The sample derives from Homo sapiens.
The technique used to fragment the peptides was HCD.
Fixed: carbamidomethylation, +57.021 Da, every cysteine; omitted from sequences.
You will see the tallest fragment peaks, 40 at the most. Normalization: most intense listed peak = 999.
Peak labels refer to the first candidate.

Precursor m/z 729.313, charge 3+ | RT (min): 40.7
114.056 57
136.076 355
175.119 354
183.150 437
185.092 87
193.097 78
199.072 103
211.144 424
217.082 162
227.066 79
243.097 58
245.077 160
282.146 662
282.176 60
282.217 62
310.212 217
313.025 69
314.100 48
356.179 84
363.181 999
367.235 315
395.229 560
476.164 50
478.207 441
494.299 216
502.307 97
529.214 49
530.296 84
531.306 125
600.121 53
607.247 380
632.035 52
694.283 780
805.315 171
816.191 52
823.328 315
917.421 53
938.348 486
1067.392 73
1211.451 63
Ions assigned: 175.119 -> y1; 363.181 -> y3; 478.207 -> y4; 607.247 -> y5; 694.283 -> y6; 823.328 -> y7; 938.348 -> y8; 1067.392 -> y9; 1211.451 -> y11; 114.056 -> b1; 185.092 -> b2; 282.146 -> b3; 395.229 -> b4; 494.299 -> b5; 805.315 -> y7-H2O; 367.235 -> a4; 183.150 -> internal-PL-CO; 199.072 -> internal-SE-H2O; 211.144 -> internal-PL; 217.082 -> internal-SE; 227.066 -> internal-ED-H2O; 245.077 -> internal-ED; 310.212 -> internal-PLV; 530.296 -> internal-PLVGY; 136.076 -> immonium Y
Sequences that fit:
1. (+42.01)-AAPLVGYSSSGSEDESEDGMR (99%)
Explained intensity: 89% | Cleavages seen: 14 of 20 | Organism: Homo sapiens | Neutral mass: 2184.917 Da